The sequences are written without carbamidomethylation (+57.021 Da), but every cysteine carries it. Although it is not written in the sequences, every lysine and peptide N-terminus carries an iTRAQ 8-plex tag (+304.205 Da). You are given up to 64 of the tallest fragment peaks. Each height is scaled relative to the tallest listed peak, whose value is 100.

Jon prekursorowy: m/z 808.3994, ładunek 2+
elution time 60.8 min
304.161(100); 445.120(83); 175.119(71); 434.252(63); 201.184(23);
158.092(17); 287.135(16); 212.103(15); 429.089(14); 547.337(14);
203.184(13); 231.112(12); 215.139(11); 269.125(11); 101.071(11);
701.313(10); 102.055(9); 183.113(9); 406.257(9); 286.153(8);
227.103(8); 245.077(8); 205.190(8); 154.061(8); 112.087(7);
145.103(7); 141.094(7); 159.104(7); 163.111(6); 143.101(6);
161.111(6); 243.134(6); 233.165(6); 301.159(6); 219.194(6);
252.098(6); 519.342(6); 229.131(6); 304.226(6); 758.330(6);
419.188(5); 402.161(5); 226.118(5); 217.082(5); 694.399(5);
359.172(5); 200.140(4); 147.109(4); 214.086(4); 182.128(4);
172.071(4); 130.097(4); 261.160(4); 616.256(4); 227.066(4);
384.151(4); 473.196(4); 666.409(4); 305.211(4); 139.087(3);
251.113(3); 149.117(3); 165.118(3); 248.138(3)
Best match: EIFM[Oxidation]QVEDER (confidence 99%)
Elemental formula: C62[13C]7H110N17[15N]O24S
Theoretical neutral mass: 1614.7866 Da
Precursor mass error: -1.5 ppm
Intensity explained: 52%
Cleavages seen: 6 of 9
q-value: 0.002
Observed mass: 1614.784 Da
Ions assigned:
  304.161 y2
  175.119 y1
  434.252 b1
  158.092 y1-NH3
  287.135 y2-NH3
  547.337 b2
  101.071 Q immonium
  102.055 E immonium
  406.257 a1
  286.153 y2-H2O
  245.077 internal-ED
  112.087 R-NH3 immonium
  233.165 internal-IF-CO
  519.342 a2
  758.330 y6-NH3
  419.188 y3
  402.161 y3-NH3
  217.082 internal-ED-CO
  694.399 b3
  261.160 internal-IF
  227.066 internal-ED-H2O
  666.409 a3
  305.211 tag ion

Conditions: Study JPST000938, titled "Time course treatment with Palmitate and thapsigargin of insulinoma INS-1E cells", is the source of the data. The analysed material came from Rattus rattus. Conditions of this sample: material: INS-1E insulinoma cells; strain: INS-1E. Protease for the digest: trypsin. Instrument: LTQ Orbitrap Velos (fragmentation by HCD).